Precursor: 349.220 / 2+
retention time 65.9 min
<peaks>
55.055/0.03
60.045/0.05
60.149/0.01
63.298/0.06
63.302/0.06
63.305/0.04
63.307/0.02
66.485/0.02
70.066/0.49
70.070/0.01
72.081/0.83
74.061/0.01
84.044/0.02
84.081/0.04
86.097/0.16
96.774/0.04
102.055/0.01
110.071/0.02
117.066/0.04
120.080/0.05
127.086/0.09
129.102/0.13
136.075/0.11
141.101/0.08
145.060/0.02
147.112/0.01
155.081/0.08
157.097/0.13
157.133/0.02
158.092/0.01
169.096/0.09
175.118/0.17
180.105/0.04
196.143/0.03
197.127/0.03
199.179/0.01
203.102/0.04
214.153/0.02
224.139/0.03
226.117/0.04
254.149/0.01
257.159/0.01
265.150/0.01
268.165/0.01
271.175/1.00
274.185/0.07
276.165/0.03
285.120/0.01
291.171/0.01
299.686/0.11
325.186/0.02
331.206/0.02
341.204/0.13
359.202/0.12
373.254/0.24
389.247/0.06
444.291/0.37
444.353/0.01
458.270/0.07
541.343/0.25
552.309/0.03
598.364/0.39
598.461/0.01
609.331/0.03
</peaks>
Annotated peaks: 175.118 is y1 | 274.185 is y2 | 373.254 is y3 | 444.291 is y4 | 541.343 is y5 | 271.175 is y5^2 | 598.364 is y6 | 299.686 is y6^2 | 157.097 is b2 | 254.149 is b3 | 325.186 is b4 | 158.092 is y1-NH3 | 257.159 is y2-NH3 | 291.171 is y6-NH3^2 | 129.102 is a2 | 127.086 is GP-CO internal | 141.101 is PA-CO internal | 155.081 is GP internal | 169.096 is PA internal | 226.117 is GPA internal | 268.165 is PAV internal | 70.066 is imm P | 72.081 is imm V
Call: VGPAVVR (prob. 99%)
PTMs: none
Calculated mass: 696.4283 Da
Share of listed intensity explained: 74%
Measured neutral mass: 696.425 Da
Order not fixed by the main ion series: none

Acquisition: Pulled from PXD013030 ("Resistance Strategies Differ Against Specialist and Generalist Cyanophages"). Sample conditions: organism: Synechococcus; treatment: cyanophage infection. Protease: trypsin. Acquisition details: instrument Q Exactive, fragmentation HCD.